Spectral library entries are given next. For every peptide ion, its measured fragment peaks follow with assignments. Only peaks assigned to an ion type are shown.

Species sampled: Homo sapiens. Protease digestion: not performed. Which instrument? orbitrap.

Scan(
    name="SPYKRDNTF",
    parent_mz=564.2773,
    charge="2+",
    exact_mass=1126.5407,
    msms=[(943.465,100,"y7"),(1040.519,94,"y8"),(157.098,35,"a2"),(780.402,34,"y6"),(185.092,27,"b2"),(136.076,26,"Y immonium"),(962.470,25,"b8"),(934.476,21,"a8"),(652.305,18,"y5"),(166.087,13,"y1"),(267.135,12,"y2"),(120.081,12,"F immonium"),(84.082,11,"K-17 immonium"),(861.423,5,"b7"),(555.769,5,"parent-17^2")]
)
Estimated probability: 0.99